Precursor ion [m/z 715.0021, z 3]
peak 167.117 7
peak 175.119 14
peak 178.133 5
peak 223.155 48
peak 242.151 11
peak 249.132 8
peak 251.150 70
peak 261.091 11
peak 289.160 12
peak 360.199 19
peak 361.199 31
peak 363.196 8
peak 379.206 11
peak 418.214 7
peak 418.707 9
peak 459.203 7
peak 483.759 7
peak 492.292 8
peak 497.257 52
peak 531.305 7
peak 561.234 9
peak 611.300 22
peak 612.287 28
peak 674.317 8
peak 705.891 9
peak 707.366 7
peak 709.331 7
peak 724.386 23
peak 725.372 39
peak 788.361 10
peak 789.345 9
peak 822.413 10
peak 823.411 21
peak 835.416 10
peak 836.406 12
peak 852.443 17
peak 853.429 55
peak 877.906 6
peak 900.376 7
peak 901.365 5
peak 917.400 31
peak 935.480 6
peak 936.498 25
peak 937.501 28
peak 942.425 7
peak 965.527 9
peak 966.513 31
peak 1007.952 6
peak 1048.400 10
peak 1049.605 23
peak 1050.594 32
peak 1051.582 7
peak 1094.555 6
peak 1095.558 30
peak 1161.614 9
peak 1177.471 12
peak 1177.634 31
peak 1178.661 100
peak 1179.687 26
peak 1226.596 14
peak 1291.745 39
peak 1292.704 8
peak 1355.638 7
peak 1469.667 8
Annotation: {"y1": 175.119, "y4(2+)": 249.132, "y2": 289.160, "y3": 360.199, "y7-NH3(2+)": 418.707, "b8(2+)": 459.203, "y8(2+)": 483.759, "y4": 497.257, "b5": 561.234, "y5": 612.287, "b6": 674.317, "prec-NH3(3+)": 709.331, "y6": 725.372, "b7": 788.361, "y7-NH3": 836.406, "y7": 853.429, "y15(2+)": 877.906, "b8-NH3": 900.376, "b8": 917.400, "y16(2+)": 942.425, "y8": 966.513, "y17(2+)": 1007.952, "y9": 1095.558, "b10": 1177.471, "y10": 1226.596, "y11": 1355.638, "y12": 1469.667}
Proposed peptide: KMEGDLNEMEIQLN(deam)HANR [medium]; alternatively KMEGDLNEMEIQ(deam)LNHANR [very low]
The doubt is over which residue is modified.
Observed mass: 2141.984 Da

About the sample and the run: Taxon: Mus musculus. Digested with trypsin. Run on Q Exactive HF, fragmented with HCD.